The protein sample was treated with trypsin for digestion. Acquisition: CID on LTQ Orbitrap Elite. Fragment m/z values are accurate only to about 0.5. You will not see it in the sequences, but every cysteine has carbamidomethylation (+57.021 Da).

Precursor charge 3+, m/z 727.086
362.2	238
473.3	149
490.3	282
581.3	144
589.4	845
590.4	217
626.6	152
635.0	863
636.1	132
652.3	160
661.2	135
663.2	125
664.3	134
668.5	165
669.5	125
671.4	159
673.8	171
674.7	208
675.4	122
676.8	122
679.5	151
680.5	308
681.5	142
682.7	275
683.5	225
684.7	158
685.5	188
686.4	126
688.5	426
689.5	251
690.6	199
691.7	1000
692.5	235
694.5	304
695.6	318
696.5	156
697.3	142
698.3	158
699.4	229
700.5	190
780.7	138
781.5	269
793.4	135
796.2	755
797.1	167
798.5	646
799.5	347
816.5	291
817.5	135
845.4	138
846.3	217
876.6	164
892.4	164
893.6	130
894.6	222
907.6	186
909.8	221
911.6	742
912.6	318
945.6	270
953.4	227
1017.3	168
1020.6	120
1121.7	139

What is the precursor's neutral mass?
2178.236 Da, the result of (m/z minus 1.00728) times 3.

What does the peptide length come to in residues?
Residues: 20.

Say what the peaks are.
362.2 y4 | 473.3 y5-NH3 or y9^2+ | 490.3 y5 | 589.4 y6 | 590.4 y6 13C | 635.0 y12^2+ | 671.4 y7-NH3 | 682.7 b12^2+ or y13-H2O^2+ | 685.5 b6 | 688.5 y7 | 689.5 y7 13C | 691.7 y13^2+ | 781.5 b7-NH3 | 796.2 b14^2+ | 798.5 b7 | 799.5 b7 13C | 816.5 y8 | 817.5 y8 13C | 876.6 y16^2+ | 909.8 b16^2+ | 911.6 b8 | 912.6 b8 13C | 945.6 y9 | 953.4 b17^2+ | 1017.3 b19^2+ | 1121.7 b10

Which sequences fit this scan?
{"ISNIQEILPLLEQVVQSGAK": "very high, 99%"}

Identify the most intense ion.
The ion observed at m/z 691.7 is y13^2+. It represents the last 13 residues (LPLLEQVVQSGAK), charge 2+.

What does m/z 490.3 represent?
You are looking at y5 at m/z 490.3, which corresponds to the last 5 residues (QSGAK), charge 1+.

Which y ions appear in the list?
y4, y5, y6, y7, y8, y9, y12, y13 and y16.

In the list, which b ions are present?
b6, b7, b8, b10, b14, b16, b17 and b19.